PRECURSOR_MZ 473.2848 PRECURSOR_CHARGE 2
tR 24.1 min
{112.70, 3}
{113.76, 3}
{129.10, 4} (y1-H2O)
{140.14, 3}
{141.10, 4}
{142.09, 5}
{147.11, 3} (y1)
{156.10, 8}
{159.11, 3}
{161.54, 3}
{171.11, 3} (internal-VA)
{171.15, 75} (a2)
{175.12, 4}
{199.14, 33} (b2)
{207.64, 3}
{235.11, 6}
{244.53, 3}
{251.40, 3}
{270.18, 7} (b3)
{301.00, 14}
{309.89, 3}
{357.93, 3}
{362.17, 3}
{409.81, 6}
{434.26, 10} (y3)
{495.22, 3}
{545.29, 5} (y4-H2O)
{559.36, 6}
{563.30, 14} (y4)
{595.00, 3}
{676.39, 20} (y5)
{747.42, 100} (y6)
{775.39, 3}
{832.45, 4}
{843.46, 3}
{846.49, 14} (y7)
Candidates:
  VVALEK[+58.0055]TK (prob. 75%)
  anything else (prob. 25%)

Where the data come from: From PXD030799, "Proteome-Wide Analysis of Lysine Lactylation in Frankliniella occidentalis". The analysed material came from Frankliniella sp. BIOUG14947-G11. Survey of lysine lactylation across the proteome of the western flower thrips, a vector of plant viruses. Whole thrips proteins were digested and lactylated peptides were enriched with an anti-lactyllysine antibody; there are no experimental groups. Conditions of this sample: material: whole insect; extract: anti-lactyllysine immunoaffinity enrichment. The protein sample was treated with trypsin for digestion. Run on Q Exactive HF, fragmented with HCD.